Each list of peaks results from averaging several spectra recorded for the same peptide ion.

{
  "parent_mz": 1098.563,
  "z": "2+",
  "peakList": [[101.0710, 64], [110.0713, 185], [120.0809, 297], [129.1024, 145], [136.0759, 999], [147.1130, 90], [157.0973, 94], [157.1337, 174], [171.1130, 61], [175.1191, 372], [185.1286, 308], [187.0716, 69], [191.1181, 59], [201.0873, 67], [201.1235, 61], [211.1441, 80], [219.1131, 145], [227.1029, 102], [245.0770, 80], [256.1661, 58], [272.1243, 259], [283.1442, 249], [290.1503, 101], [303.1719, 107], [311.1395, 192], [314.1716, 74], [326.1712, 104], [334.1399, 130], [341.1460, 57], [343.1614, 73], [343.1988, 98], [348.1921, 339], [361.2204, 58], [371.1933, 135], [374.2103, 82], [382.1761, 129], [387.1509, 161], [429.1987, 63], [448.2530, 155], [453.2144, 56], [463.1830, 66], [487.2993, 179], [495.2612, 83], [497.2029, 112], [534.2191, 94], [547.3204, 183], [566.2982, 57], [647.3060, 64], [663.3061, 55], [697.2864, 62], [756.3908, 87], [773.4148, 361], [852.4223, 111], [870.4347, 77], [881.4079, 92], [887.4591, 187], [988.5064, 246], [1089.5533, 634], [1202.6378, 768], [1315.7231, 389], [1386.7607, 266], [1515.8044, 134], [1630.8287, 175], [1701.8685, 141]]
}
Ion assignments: 136.08: immonium Y, 1202.64: y11, 1089.55: y10, 1315.72: y12, 175.12: y1, 773.41: y7, 348.19: b3, 185.13: b2, 120.08: immonium F, 1386.76: y13, 283.14: int. YF-CO, 988.51: y9, 311.14: int. YF, 887.46: y8, 547.32: y5, 1630.83: y15, 157.13: a2, 387.15: int. ADEA, 448.25: y4, 219.11: int. FA, 1701.87: y16, 1515.80: y14, 334.14: int. FAD, 382.18: int. YFA, 497.20: int. YFAD, 326.17: int. PEV, 227.10: int. PE, 881.41: b8, 756.39: y7-NH3, 495.26: b4, 245.08: int. DE, 870.43: y8-NH3, 314.17: int. EAI, 187.07: int. AD, 201.09: int. EA, 463.18: int. FADE, 429.20: int. DEAI, 191.12: int. FA-CO, 361.22: y3, 566.30: b5, 341.15: int. NPE
Best hit: ALYFADEAIITTNPEVSSVR
Match confidence: firm
Alternative assignments: none
Mods: none; Monoisotopic mass: 2195.1110 Da; Share of listed intensity explained: 78%; Bonds covered: 16 of 19; Protein match: Septum site-determining protein MinD (minD, P0AEZ3)

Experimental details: The sample originates from Escherichia coli. Acquired with HCD fragmentation.